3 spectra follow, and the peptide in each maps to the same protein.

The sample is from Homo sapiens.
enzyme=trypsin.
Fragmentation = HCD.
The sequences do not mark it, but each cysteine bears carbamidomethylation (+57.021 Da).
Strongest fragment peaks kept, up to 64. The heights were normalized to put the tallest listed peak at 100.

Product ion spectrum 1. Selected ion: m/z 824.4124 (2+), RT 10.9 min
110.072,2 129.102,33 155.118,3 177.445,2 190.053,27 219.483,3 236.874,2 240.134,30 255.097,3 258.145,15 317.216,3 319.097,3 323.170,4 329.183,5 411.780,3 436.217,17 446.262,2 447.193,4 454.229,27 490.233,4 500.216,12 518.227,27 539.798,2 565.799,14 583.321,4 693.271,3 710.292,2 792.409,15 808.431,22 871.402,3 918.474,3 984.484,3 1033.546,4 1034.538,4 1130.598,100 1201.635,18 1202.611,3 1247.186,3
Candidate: (ac)-M(ox)EKAPPQPQHEGLK, probability 0.99
Ion assignments:
ion	m/z
immonium H	110.072
y1-H2O	129.102
b1	190.053
int(EK-H2O)	240.134
b2-CH4SO	255.097
int(EK)	258.145
y3	317.216
b2	319.097
int(PPQ)	323.170
int(EKA)	329.183
y4	446.262
b3	447.193
b4-CH4SO	454.229
a4	490.233
b4-H2O	500.216
b4	518.227
y10++	565.799
y5	583.321
prec-CH4SO++	792.409
y7	808.431
y8-H2O	918.474
y9	1033.546
y10	1130.598
y11	1201.635

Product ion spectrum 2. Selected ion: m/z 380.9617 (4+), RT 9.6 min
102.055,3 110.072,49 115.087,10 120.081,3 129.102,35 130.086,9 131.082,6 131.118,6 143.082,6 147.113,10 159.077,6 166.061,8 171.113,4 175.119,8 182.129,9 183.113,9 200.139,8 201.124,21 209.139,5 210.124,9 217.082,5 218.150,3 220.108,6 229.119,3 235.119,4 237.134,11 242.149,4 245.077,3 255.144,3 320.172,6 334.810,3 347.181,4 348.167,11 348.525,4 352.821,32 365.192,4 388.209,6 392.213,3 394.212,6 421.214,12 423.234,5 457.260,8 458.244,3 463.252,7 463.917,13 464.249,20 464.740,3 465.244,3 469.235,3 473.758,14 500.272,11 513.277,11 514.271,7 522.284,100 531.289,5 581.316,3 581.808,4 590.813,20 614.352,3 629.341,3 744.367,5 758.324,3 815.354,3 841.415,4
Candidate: IQVHPTASRTGTPR, probability 0.99
Ion assignments:
ion	m/z
immonium H	110.072
y1	175.119
b2	242.149
y2-NH3	255.144
y10+++	348.525
int(QVH)	365.192
y11+++	394.212
y8++	423.234
y9-NH3++	465.244
y9++	473.758
y5-H2O	513.277
y10++	522.284
y5	531.289
y11-H2O++	581.808
y11++	590.813

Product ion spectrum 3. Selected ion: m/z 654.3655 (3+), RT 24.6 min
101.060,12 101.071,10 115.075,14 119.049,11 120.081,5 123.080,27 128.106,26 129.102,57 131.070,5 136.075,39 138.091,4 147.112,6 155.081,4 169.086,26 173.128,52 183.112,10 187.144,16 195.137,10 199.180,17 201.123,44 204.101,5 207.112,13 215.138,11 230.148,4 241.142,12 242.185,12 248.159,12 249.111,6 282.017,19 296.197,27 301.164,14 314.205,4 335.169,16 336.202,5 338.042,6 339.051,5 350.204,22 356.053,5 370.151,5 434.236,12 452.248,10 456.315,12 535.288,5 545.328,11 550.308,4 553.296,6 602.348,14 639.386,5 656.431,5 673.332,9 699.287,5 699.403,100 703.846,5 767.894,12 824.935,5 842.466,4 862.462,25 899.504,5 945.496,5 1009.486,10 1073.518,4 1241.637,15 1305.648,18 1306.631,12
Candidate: VTIIKTPAQM(ox)YPGPTVTK, probability 0.99
Ion assignments:
ion	m/z
immonium Q	101.071
y1-H2O	129.102
immonium Y	136.075
y1	147.112
int(PG)	155.081
a2	173.128
b2-H2O	183.112
int(TI-CO)	187.144
b2	201.123
int(TI)	215.138
y2-H2O	230.148
int(IK)	242.185
y2	248.159
b3-H2O	296.197
b3	314.205
y7++	350.204
int(PGPTV)	452.248
int(TIIK)	456.315
y5	545.328
b10++	550.308
int(PGPTVT)	553.296
y6	602.348
b6	656.431
y7	699.403
y13++	703.846
y14++	767.894
y8	862.462
y9-CH4SO	945.496
y9	1009.486
y12-CH4SO	1241.637
y12	1305.648

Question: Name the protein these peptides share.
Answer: IQ domain-containing protein N (IQCN, Q9H0B3).

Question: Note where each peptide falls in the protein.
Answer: MEKAPPQPQHEGLK (47-60), VTIIKTPAQMYPGPTVTK (372-389), IQVHPTASRTGTPR (403-416).

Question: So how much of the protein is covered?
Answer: Sequence coverage: 46/1180 residues, 4%.